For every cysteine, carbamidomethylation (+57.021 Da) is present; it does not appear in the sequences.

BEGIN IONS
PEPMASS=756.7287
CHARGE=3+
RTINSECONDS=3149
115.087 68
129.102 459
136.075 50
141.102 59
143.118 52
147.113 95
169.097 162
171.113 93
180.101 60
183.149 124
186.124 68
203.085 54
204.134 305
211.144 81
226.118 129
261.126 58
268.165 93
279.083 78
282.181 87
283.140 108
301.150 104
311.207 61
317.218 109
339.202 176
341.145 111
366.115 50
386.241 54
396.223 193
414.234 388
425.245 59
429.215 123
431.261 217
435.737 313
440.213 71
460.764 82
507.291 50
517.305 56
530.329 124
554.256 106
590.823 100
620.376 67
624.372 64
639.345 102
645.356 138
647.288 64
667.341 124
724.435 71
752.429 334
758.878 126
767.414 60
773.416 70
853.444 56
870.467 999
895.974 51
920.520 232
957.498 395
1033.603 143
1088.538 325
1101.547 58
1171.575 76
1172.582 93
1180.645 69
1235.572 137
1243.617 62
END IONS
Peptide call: GDKLPLGAPALM(+15.99)MSPQDVNIGK
Chance of being right: 99%
Modifications: oxidation on M12; Theoretical neutral mass: 2267.1654 Da; Precursor error: -0.5 ppm; Share of listed intensity explained: 92%; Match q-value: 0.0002; Protein: BnaCnng34690D protein (BnaCnng34690D, A0A078J7H4); Residues: 162-183; Taxon: Brassica napus; Order not fixed by the main ion series: G1-K3, P5-L6, G7-A8
Peak labels:
ion	m/z
y(1)-H2O	129.10
int(AP-CO)	141.10
int(LG-CO)	143.12
y(1)	147.11
int(AP)	169.10
int(LG)	171.11
int(LP-CO)	183.15
y(2)-H2O	186.12
y(2)	204.13
int(LP)	211.14
int(PQ)	226.12
int(LM(+15.99))	261.13
int(PLG)	268.17
int(M(+15.99)M)	279.08
int(PAL)	282.18
b(3)-H2O	283.14
b(3)	301.15
y(3)	317.22
int(PLGA)	339.20
int(PQD)	341.15
int(M(+15.99)MS)	366.12
a(4)	386.24
b(4)-H2O	396.22
b(4)	414.23
b(9)(2+)	425.25
int(PALM(+15.99))	429.22
y(4)	431.26
y(8)(2+)	435.74
int(PQDV)	440.21
b(10)(2+)	460.76
int(PLGAPA)	507.29
b(11)(2+)	517.31
y(5)	530.33
int(PQDVN)	554.26
b(12)(2+)	590.82
b(6)	624.37
y(6)	645.36
int(PALM(+15.99)MS)	647.29
int(PQDVNI)	667.34
a(8)	724.44
b(8)	752.43
y(14)(2+)	758.88
y(7)	773.42
y(8)-NH3	853.44
y(8)	870.47
b(10)	920.52
y(9)	957.50
b(11)	1033.60
y(10)	1088.54
y(11)-CH4SO	1171.58
y(11)-CH4SO 13C	1172.58
b(12)	1180.65
y(11)	1235.57

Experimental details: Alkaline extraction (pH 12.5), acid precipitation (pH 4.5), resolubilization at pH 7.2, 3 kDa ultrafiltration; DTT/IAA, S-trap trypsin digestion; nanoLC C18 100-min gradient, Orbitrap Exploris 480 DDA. The sample: organism: Brassica napus; material: rapeseed protein isolate; extract: alkaline extraction, acid precipitation, soluble at pH 7.2, ultrafiltration 3 kDa. Digestion enzyme: trypsin. Instrument: Orbitrap Exploris 480 (fragmentation by HCD).